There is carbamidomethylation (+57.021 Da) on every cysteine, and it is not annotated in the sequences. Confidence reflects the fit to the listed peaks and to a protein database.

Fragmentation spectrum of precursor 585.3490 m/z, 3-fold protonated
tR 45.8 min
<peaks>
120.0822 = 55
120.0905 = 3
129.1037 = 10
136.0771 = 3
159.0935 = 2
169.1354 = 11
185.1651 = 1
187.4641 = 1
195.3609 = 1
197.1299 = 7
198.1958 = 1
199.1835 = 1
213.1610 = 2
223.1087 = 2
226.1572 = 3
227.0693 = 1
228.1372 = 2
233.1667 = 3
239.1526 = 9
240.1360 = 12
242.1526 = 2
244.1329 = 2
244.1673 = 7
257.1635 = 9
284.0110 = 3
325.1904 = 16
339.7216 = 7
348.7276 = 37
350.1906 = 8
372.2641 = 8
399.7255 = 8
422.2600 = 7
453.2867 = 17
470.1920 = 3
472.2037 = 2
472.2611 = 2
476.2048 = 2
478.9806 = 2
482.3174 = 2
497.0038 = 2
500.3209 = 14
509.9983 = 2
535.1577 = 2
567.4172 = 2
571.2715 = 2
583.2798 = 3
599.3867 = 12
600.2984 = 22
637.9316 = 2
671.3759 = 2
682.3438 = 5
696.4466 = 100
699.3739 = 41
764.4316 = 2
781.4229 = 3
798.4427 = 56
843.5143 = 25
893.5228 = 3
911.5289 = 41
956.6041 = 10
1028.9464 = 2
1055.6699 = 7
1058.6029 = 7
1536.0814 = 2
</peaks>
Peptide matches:
#1 KDDQLVVLFPVQKPK [high]
PTMs: none | Formula: C82H136N20O22 | Calculated monoisotopic mass: 1753.0138 Da | Precursor error: +6.5 ppm | Matched intensity: 88% | Bond coverage: 10 of 14 | Protein's organism: Homo sapiens | Measured neutral mass: 1753.025 Da | Order taken from the database: K1-D2, D3-L5, P14-K15
Annotation: 120.08 (immonium F), 129.10 (y1-H2O+), 169.14 (internal PV-CO), 185.17 (internal LV-CO), 197.13 (internal PV), 213.16 (internal LV), 226.16 (y2-H2O+), 228.14 (internal VQ), 242.15 (y4-NH3++), 244.13 (b2+), 244.17 (y2+), 257.16 (internal QK), 325.19 (internal PVQ), 348.73 (y6++), 350.19 (b6++), 372.26 (y3+), 399.73 (b7++), 422.26 (y7++), 453.29 (internal PVQK), 470.19 (b4-NH3+), 472.26 (internal FPVQ), 500.32 (y4+), 583.28 (b5-NH3+), 599.39 (y5+), 600.30 (b5+), 671.38 (a6+), 682.34 (b6-NH3+), 696.45 (y6+), 699.37 (b6+), 781.42 (b7-NH3+), 798.44 (b7+), 843.51 (y7+), 893.52 (b8-H2O+), 911.53 (b8+), 956.60 (y8+), 1055.67 (y9+), 1058.60 (b9+)

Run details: Sampled organism(s): Homo sapiens. Fragmentation mode: HCD.